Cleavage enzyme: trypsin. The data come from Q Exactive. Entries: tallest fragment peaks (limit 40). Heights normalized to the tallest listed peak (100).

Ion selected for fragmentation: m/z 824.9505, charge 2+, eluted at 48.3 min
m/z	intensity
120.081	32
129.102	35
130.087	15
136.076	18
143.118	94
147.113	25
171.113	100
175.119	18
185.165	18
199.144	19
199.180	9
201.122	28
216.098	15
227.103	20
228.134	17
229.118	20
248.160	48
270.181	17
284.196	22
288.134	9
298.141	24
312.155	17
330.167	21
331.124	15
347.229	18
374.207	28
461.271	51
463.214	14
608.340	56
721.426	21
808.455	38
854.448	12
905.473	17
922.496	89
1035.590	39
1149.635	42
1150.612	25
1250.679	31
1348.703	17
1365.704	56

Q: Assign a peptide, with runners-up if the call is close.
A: {"AVIDTNLNSLFNVTK": "99%"}

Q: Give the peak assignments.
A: imm F (120.081), y1-H2O (129.102), y1-NH3 (130.087), a2 (143.118), y1 (147.113), b2 (171.113), SL internal (201.122), TN internal (216.098), NL internal (228.134), ID internal (229.118), y2 (248.160), b3 (284.196), IDT-H2O internal (312.155), IDT internal (330.167), DTN internal (331.124), y3 (347.229), y4 (461.271), y5 (608.340), y6 (721.426), y7 (808.455), y8-NH3 (905.473), y8 (922.496), y9 (1035.590), y10 (1149.635), y11 (1250.679), y12 (1365.704)